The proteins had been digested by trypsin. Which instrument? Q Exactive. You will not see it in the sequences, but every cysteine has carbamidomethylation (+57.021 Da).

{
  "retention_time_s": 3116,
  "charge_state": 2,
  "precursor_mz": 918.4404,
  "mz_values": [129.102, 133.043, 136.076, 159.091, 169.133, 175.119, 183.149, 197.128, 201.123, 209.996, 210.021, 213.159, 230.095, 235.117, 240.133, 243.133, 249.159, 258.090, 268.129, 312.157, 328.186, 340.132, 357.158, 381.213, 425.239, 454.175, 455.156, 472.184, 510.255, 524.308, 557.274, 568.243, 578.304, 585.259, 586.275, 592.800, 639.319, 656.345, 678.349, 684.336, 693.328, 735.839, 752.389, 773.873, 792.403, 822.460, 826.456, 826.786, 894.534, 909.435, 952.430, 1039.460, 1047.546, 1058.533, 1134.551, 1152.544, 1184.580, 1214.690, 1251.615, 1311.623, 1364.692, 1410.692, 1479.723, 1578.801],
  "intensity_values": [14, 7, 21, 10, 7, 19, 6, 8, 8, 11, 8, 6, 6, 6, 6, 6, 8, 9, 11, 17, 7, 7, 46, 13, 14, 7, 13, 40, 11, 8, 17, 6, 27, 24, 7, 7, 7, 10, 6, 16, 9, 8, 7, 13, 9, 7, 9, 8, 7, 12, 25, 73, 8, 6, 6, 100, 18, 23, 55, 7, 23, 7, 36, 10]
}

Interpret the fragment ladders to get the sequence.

The precursor is at m/z 918.4404, its charge is 2+, and its neutral mass is 1834.866 Da.

y ladder, read from the C-terminal end, beginning with water plus a proton (19.018):
y1 175.119: +156.101 = R
y(n) 578.304: +403.185 = an unassigned stretch
y(n) 693.328: +115.024 = D
y(n) 792.403: +99.075 = V
y(n) 952.430: +160.027 = C(+57.02)
y(n) 1039.460: +87.030 = S
y(n) 1152.544: +113.084 = L/I
y(n) 1251.615: +99.071 = V
y(n) 1364.692: +113.077 = L/I
y(n) 1479.723: +115.031 = D
y(n) 1578.801: +99.078 = V
Going from the last y ion to the whole peptide (MH+): 257.07 = a gap that could be C(+57.02) + P

b series (read from the N-terminus; start 1.007, a proton):
b2 258.090: +257.083 = a gap that could be C(+57.02) + P, or E + Q
b3 357.158: +99.068 = V
b4 472.184: +115.026 = D
b6 684.336: +212.152 = a gap that could be L/I + V

Combined: <gap 257.083>VDLVLSCVD<gap 403.185>R. These steps give only the mass of each gap. Any L could be I.

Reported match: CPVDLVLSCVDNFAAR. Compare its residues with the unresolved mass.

257.083 = C[Carbamidomethyl]P (calculated 257.083)
403.185 = NFAA (calculated 403.186)
Total: 1834.871 Da calculated, 1834.866 Da from the precursor.

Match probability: 0.99
Fragment matches:
mz,ion
133.043,a1
169.133,int PV-CO
175.119,y1
197.128,int PV
201.123,int LS
213.159,int LV
230.095,a2
258.090,b2
312.157,int PVD
328.186,int VDL
357.158,b3
425.239,int PVDL
454.175,b4-H2O
472.184,b4
524.308,int PVDLV
578.304,y5
656.345,a6
684.336,b6
693.328,y6
792.403,y7
909.435,p-H2O++
952.430,y8
1039.460,y9
1152.544,y10
1251.615,y11
1364.692,y12
1479.723,y13
1578.801,y14